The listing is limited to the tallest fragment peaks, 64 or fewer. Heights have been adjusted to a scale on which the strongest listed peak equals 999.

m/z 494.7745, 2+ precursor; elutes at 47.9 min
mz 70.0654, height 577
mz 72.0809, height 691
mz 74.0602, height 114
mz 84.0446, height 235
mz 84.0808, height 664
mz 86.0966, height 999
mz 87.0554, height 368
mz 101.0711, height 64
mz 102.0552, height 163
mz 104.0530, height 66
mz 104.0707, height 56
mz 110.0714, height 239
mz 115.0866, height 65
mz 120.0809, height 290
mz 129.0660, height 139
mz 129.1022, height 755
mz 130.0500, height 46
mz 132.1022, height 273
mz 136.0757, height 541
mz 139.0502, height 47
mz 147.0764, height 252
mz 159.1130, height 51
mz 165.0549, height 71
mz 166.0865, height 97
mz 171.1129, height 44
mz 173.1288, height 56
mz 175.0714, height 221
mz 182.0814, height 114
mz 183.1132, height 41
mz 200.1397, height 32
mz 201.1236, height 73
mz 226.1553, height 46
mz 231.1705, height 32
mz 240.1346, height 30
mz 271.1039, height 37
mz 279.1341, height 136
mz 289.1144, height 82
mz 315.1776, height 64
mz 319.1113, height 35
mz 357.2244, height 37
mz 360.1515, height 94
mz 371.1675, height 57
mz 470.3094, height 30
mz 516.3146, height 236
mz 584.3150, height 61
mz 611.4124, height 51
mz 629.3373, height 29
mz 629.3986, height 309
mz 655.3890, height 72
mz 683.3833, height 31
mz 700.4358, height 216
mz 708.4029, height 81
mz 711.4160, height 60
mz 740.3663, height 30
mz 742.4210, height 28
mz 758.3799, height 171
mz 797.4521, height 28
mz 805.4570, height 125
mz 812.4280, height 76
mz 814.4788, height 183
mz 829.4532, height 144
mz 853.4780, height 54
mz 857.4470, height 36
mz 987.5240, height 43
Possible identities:
  SSNAIREVL (0.99)
Share of listed intensity explained: 47%
Bond coverage: 7 of 8
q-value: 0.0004
Species: Homo sapiens
Precursor neutral mass: 987.534 Da
Assignments:
| m/z | ion |
|---|---|
| 72.0809 | imm V |
| 84.0446 | imm E-H2O |
| 86.0966 | imm L/I |
| 87.0554 | imm N |
| 102.0552 | imm E |
| 132.1022 | y1 |
| 147.0764 | a2 |
| 175.0714 | b2 |
| 231.1705 | y2 |
| 271.1039 | b3-H2O |
| 289.1144 | b3 |
| 360.1515 | b4 |
| 516.3146 | y4 |
| 629.3373 | b6 |
| 629.3986 | y5 |
| 700.4358 | y6 |
| 740.3663 | b7-H2O |
| 758.3799 | b7 |
| 797.4521 | y7-NH3 |
| 814.4788 | y7 |
| 829.4532 | a8 |
| 857.4470 | b8 |

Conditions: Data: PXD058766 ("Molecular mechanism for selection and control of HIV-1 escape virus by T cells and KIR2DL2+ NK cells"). Species listed for the study: Homo sapiens and Human immunodeficiency virus 1. The sample: strain: CD4.221-C*12:02; material: B lymphoblastoid cells; treatment: HIV-1 NL4-3 PolV472A infection; genotype: virus Pol V472A mutant; time: 3 days post infection; extract: HLA class I peptides (W6/32 immunoprecipitation); fraction: even fraction pool. Protease digestion: not performed. The instrument in this experiment was Q Exactive HF.